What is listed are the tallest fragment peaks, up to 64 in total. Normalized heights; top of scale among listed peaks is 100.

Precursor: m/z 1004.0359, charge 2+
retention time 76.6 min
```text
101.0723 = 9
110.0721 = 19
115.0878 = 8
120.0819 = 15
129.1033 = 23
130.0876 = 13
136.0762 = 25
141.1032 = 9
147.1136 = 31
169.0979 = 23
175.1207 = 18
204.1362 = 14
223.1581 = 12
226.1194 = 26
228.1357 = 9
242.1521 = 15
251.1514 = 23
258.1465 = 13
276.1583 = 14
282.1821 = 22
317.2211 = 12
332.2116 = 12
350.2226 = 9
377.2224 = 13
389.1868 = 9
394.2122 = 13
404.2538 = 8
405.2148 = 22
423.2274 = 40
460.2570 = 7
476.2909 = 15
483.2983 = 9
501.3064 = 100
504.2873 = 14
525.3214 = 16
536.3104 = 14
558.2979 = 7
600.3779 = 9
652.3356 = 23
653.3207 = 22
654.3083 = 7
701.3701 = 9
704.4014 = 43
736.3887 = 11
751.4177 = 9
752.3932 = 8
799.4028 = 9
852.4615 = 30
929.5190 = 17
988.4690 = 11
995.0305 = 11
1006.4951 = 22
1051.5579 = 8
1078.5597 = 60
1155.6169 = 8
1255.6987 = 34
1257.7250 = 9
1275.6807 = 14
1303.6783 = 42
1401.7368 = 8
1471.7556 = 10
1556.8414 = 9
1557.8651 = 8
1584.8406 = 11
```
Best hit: RPSLAPETPEPQPAIFEK (confidence 99%)
Mass error: +5.0 ppm; Share of listed intensity explained: 53%; Backbone bonds with an ion: 9 of 17; Organism: Candida albicans; Neutral mass: 2006.057 Da; Stretches of unproven order: R1-A5, P6-E7, P9-E10, P11-Q12, P13-A14
Peak assignments: [(147.1136, "y1"), (276.1583, "y2"), (423.2274, "y3"), (536.3104, "y4"), (704.4014, "y6"), (929.5190, "y8"), (1155.6169, "y10"), (525.3214, "b5"), (751.4177, "b7"), (852.4615, "b8"), (1078.5597, "b10"), (1303.6783, "b12"), (652.3356, "b12++"), (1471.7556, "b14"), (736.3887, "b14++"), (1584.8406, "b15"), (129.1033, "y1-H2O"), (130.0876, "y1-NH3"), (258.1465, "y2-H2O"), (405.2148, "y3-H2O"), (1275.6807, "a12"), (995.0305, "precursor-H2O++"), (141.1032, "internal-AP-CO"), (169.0979, "internal-AP"), (226.1194, "internal-PQ"), (282.1821, "internal-LAP"), (394.2122, "internal-PQPA"), (558.2979, "internal-PAIFE"), (101.0723, "imm(Q)"), (120.0819, "imm(F)")]

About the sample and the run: The sample under study is from Candida albicans. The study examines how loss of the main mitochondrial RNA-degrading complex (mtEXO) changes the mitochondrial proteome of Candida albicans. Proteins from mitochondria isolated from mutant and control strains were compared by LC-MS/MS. Experimental condition: material: isolated mitochondria; extract: FASP trypsin digest. Protease used: trypsin. Note that the data were acquired on LTQ Orbitrap Elite with HCD fragmentation.